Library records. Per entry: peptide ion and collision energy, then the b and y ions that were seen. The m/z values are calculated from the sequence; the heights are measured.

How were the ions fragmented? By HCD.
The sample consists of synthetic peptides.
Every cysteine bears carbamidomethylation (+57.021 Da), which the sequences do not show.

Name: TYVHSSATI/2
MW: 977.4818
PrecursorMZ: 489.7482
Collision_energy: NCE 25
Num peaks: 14
132.102 100 y1
233.150 59 y2
265.118 23 b2
364.187 2 b3
373.677 6 b7^2+
424.201 15 b8^2+
501.246 14 b4
588.278 13 b5
615.310 4 y6
675.310 12 b6
714.378 29 y7
746.347 64 b7
847.394 90 b8
877.441 3 y8

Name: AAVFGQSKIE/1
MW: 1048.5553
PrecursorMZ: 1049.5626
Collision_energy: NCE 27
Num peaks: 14
143.081 1 b2
242.150 21 b3
261.145 4 y2
389.239 21 y3
446.240 10 b5
476.271 33 y4
574.298 29 b6
604.330 10 y5
661.352 62 y6
789.425 34 b8
808.420 31 y7
902.509 100 b9
907.488 11 y8
978.525 2 y9

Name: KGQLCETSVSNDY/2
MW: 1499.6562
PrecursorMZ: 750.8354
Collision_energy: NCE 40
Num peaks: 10
182.081 100 y1
186.124 13 b2
297.108 64 y2
314.182 34 b3
427.266 52 b4
587.297 39 b5
716.340 41 b6
817.387 29 b7
904.419 63 b8
1003.488 24 b9

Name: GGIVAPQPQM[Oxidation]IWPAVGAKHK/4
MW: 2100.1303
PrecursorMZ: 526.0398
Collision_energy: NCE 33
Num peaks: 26
115.050 2 b2
147.113 19 y1
228.134 56 b3
284.172 16 y2
320.200 4 y6^2+
327.203 21 b4
398.240 20 b5
404.245 41 y8^2+
412.267 5 y3
493.603 10 y13^3+
495.293 4 b6
497.285 10 y9^2+
540.325 39 y5
568.640 13 y15^3+
592.319 4 y16^3+
623.351 5 b7
625.342 5 y17^3+
627.345 8 y11^2+
639.394 23 y6
691.374 8 y12^2+
710.431 18 y7
739.900 40 y13^2+
807.484 100 y8
852.456 5 y15^2+
993.563 13 y9
1106.647 4 y10

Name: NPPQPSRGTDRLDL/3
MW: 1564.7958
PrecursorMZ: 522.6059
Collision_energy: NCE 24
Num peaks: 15
132.102 1 y1
212.103 11 b2
247.129 1 y2
309.156 1 b3
437.214 1 b4
516.314 1 y4
516.775 1 y9^2+
565.302 27 y10^2+
629.331 6 y11^2+
631.341 1 y5
660.344 1 b12^2+
677.857 100 y12^2+
717.858 1 b13^2+
726.384 4 y13^2+
789.410 1 y7

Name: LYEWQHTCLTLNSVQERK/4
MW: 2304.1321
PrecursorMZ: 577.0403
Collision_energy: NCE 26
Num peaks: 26
147.113 5 y1
277.155 30 b2
303.214 5 y2
373.711 13 y6^2+
406.197 6 b3
430.733 2 y7^2+
432.257 2 y3
487.275 2 y8^2+
529.275 5 y13^3+
537.799 3 y9^2+
560.315 16 y4
571.962 2 y14^3+
594.341 2 y10^2+
633.988 25 y15^3+
674.356 3 y11^2+
677.002 100 y16^3+
720.335 2 b5
720.349 2 b17^3+
724.880 9 y12^2+
731.357 73 y17^3+
746.416 10 y6
793.409 16 y13^2+
857.439 5 y14^2+
860.458 9 y7
950.478 5 y15^2+
973.543 2 y8

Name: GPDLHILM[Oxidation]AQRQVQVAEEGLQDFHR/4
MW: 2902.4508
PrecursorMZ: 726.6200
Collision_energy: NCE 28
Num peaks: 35
155.081 13 b2
175.119 36 y1
270.108 17 b3
312.178 12 y2
351.670 14 y5^2+
383.193 9 b4
436.722 22 y7^2+
459.246 24 y3
501.244 16 y8^2+
520.251 16 b5
535.284 26 b14^3+
568.307 9 b15^3+
574.273 41 y4
633.336 20 b6
688.859 16 b12^2+
702.332 66 y5
714.847 7 y12^2+
738.393 41 b13^2+
795.409 8 y20^3+
802.422 100 b14^2+
815.416 37 y6
841.096 10 y21^3+
851.956 55 b15^2+
872.437 56 y7
887.475 36 b16^2+
893.455 10 b8
910.454 10 b24^3+
949.484 12 y24^3+
951.996 36 b17^2+
970.490 11 y16^2+
1001.480 25 y8
1016.518 19 b18^2+
1045.028 34 b19^2+
1130.522 20 y9
1201.560 11 y10